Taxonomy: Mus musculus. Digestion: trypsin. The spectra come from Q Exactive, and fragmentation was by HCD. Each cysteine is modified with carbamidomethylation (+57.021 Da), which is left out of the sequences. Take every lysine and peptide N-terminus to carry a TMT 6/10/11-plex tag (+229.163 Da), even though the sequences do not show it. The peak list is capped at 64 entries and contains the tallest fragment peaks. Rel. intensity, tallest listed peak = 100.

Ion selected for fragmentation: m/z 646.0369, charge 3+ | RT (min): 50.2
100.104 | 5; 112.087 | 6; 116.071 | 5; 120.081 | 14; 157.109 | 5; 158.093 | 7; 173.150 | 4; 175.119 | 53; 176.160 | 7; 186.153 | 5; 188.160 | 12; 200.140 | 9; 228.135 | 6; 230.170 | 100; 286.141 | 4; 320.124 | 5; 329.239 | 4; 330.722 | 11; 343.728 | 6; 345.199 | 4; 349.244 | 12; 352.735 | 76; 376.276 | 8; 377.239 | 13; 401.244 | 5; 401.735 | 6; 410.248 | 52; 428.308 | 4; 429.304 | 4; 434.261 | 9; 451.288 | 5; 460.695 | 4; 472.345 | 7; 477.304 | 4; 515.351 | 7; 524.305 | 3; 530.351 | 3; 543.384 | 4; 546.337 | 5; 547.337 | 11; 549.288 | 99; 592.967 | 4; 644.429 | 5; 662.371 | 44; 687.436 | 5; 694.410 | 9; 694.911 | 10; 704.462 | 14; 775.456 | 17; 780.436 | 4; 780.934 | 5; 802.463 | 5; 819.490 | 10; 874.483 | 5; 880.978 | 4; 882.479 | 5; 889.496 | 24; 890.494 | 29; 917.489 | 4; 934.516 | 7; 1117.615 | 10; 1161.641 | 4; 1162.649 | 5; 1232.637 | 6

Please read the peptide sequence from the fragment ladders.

Precursor (3+) at m/z 646.0369: neutral mass 1935.089 Da.

y series, read from the C-terminus, beginning at water plus a proton (19.018):
y1 175.119: +156.101 = R
y ion 704.462: +529.343 = a gap that this step does not resolve
y ion 819.490: +115.028 = D
y ion 934.516: +115.026 = D
y ion 1161.641: +227.125 = perhaps A + R, or L/I + N, or Q + V (order unknown)
Subtracting the last y ion from MH+: 774.46 = a gap that this step does not resolve

Series: b; read from: N-terminus; start: a proton (1.007):
b1 377.239: +376.232 = F with the terminal +229.16
b2 434.261: +57.022 = G
b3 549.288: +115.027 = D
b4 662.371: +113.083 = L/I
b5 775.456: +113.085 = L/I
b6 889.496: +114.040 = N
b8 1117.615: +228.119 = perhaps D + L/I, or E + V (order unknown)
b9 1232.637: +115.022 = D

b 889.496 plus y 934.516 differs from the neutral mass plus two protons by 113.09 = L/I

Partial sequence: FGDLLNLDD(529.343 Da)R. Leu and Ile weigh the same, so both are written L.

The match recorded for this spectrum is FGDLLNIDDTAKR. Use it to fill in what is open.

Gap 529.343 -> TAK(+229.16) (529.343)
Whole peptide: calculated 1935.083 Da, measured 1935.089.

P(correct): 0.99
Peak labels:
| m/z | ion |
|---|---|
| 112.087 | imm(R-NH3) |
| 120.081 | imm(F) |
| 157.109 | y1-H2O |
| 158.093 | y1-NH3 |
| 175.119 | y1 |
| 200.140 | internal-LN-CO |
| 228.135 | internal-LN |
| 230.170 | tag ion |
| 286.141 | internal-GDL |
| 343.728 | y4-H2O^2+ |
| 349.244 | a1 |
| 352.735 | y4^2+ |
| 377.239 | b1 |
| 401.244 | y5-H2O^2+ |
| 401.735 | y5-NH3^2+ |
| 410.248 | y5^2+ |
| 429.304 | internal-AK |
| 434.261 | b2 |
| 515.351 | y2-NH3 |
| 524.305 | y7^2+ |
| 530.351 | internal-TAK |
| 549.288 | b3 |
| 662.371 | b4 |
| 687.436 | y4-NH3 |
| 694.410 | y10^2+ |
| 694.911 | y10^2+ iso1 |
| 704.462 | y4 |
| 775.456 | b5 |
| 780.436 | y12^2+ |
| 780.934 | y12^2+ iso1 |
| 802.463 | y5-NH3 |
| 819.490 | y5 |
| 889.496 | b6 |
| 917.489 | y6-NH3 |
| 934.516 | y6 |
| 1117.615 | b8 |
| 1161.641 | y8 |
| 1162.649 | y8 iso1 |
| 1232.637 | b9 |